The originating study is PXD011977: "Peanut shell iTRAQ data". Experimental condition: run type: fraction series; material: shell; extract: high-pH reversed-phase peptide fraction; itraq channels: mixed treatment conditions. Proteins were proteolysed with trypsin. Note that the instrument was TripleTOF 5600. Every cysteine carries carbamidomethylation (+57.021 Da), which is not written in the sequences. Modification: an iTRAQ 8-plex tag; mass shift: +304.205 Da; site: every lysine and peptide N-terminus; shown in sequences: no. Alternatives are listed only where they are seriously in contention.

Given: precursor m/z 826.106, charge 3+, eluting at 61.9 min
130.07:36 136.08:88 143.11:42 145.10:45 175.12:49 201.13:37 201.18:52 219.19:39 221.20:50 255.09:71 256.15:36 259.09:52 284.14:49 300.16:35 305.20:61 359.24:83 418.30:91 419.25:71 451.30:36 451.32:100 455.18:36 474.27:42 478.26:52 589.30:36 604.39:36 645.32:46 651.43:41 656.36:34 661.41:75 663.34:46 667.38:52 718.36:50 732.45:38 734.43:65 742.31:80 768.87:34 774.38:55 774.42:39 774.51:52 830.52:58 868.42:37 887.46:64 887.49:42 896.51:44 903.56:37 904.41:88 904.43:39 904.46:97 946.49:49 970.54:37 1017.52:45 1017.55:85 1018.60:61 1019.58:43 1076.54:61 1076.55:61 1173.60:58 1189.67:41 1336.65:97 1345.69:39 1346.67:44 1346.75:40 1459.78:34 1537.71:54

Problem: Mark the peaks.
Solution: 175.12 [y1], 359.24 [y3], 418.30 [b1], 474.27 [y4], 589.30 [y5], 604.39 [b3], 661.41 [b4], 774.51 [b5], 903.56 [b6], 904.43 [y8], 1017.52 [y9], 1459.78 [b11]

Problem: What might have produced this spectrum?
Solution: ISVGIEDVNDLISDLDN[Deamidated]ALR
P(correct): 98%

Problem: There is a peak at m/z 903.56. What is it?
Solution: That peak, m/z 903.56, is b6: the first 6 residues (ISVGIE), charge 1+.

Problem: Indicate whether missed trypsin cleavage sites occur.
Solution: Count: 0.